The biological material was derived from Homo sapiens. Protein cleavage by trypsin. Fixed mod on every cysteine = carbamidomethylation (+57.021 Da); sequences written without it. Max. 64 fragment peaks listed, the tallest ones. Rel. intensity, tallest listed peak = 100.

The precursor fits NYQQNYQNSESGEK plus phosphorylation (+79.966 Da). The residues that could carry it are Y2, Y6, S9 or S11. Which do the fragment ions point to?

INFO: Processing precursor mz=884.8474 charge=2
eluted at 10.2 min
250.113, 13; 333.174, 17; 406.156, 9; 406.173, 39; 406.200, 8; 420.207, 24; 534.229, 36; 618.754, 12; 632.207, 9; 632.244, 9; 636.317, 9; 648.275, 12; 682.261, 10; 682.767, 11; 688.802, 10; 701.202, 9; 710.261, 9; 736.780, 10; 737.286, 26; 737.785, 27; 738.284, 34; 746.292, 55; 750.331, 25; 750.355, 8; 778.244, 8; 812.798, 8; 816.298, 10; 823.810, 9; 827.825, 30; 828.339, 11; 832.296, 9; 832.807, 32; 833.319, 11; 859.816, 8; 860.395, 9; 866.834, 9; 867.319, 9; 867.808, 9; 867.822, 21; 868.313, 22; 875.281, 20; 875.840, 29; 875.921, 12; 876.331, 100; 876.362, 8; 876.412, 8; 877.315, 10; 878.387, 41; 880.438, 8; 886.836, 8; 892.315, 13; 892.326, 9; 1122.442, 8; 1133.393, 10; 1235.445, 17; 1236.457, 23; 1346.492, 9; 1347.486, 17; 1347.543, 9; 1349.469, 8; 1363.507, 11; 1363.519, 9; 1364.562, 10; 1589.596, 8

Evidence: y7 at 750.331, y8 at 878.387 and b8 at 1133.393. Fits Y6. Does not fit S9. When tested against b3 at 406.173, b4 at 534.229 and y12++ at 746.292, the placement at Y6 holds and the placement at Y2 does not. The assignment to Y6 agrees with y4 at 420.207, y7 at 750.331 and y8 at 878.387, while the assignment to S11 does not. The residue carrying it is Y6: NYQQNY[+79.9663]QNSESGEK.

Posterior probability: 0.99
Peak assignments: 333.17 -> y3 | 420.21 -> y4 | 750.33 -> y7 | 878.39 -> y8 | 1235.45 -> y10 | 1363.52 -> y11 | 682.26 -> y11++ | 746.29 -> y12++ | 827.83 -> y13++ | 406.17 -> b3 | 534.23 -> b4 | 648.28 -> b5 | 1133.39 -> b8 | 1349.47 -> b10 | 1346.49 -> y11-NH3 | 737.29 -> y12-H2O++ | 737.79 -> y12-NH3++ | 875.84 -> p-H2O++ | 876.33 -> p-NH3++ | 682.77 -> y11++ isotope | 738.28 -> y12-NH3++ isotope | 1236.46 -> y10 isotope